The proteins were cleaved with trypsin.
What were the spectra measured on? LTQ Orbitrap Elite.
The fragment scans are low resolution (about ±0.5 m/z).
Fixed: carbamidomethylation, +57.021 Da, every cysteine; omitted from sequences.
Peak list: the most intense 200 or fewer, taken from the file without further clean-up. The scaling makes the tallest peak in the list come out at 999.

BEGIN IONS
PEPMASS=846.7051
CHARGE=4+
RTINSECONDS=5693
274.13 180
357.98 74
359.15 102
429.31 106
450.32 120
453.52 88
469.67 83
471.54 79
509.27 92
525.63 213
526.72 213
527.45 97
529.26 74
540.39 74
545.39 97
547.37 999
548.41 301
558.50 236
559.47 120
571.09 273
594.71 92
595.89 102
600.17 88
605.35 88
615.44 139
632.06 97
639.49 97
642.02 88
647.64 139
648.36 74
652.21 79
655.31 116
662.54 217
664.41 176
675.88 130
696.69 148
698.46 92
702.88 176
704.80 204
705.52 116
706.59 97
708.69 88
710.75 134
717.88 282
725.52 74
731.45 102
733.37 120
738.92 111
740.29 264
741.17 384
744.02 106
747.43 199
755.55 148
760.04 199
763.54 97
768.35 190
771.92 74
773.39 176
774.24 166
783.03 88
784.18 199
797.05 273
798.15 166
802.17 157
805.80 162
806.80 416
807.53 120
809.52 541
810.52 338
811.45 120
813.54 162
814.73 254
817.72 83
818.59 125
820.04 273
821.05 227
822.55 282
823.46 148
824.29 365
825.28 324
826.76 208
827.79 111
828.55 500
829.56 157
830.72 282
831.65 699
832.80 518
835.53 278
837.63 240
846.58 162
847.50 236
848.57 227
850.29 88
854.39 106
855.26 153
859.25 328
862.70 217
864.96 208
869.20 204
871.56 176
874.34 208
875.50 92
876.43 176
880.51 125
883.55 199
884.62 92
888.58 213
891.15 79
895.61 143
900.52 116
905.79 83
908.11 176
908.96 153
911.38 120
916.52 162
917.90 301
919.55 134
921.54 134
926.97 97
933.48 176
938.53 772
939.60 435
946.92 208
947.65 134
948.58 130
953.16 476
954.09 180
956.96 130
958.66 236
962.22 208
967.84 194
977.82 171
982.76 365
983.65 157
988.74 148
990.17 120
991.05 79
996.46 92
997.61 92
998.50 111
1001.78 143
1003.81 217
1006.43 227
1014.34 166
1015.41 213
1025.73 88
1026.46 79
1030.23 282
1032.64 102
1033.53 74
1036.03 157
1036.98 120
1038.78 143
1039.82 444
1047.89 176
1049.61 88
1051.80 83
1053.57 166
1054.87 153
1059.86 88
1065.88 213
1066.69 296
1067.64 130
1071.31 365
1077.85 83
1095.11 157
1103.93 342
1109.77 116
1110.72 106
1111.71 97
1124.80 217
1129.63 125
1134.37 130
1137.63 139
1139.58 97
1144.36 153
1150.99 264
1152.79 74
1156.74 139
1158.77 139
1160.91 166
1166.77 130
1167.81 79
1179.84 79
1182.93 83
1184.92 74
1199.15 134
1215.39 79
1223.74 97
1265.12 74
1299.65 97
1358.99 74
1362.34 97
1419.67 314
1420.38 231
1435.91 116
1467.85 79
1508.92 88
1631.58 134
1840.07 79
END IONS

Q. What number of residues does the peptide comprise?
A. Residue count: 31.

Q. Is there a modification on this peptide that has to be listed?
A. No, none.

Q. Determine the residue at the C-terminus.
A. Arginine, symbol R.

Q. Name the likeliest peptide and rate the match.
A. KVALDENIVALQNALVSNIAQIQEFDPGFAR (near certain)

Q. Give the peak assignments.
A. 450.32: y4, 547.37: y5, 809.52: y7, 938.53: y8, 1066.69: y9, 1179.84: y10, 953.16: y17^2, 988.74: y18^2, 1109.77: y20^2, 527.45: b5, 883.55: b8, 982.76: b9, 1166.77: b11, 797.05: b15^2, 1003.81: b19^2, 1223.74: b23^2, 1419.67: b26^2, 1467.85: b27^2, 921.54: y8-NH3, 1049.61: y9-NH3, 639.49: b6-NH3, 548.41: y5 13C, 810.52: y7 13C, 884.62: b8 13C, 939.60: y8 13C, 983.65: b9 13C, 1067.64: y9 13C, 1167.81: b11 13C

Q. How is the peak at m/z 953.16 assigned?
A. What appears at m/z 953.16 is y17^2, namely the last 17 residues (LVSNIAQIQEFDPGFAR), charge 2+.

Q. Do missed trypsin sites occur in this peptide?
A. Number missed: 1, directly after K1.

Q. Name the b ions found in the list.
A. b5, b8, b9, b11, b15, b19, b23, b26 and b27.

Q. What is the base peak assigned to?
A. The peak at m/z 547.37 is the ion y5, which here means the last 5 residues (PGFAR), charge 1+.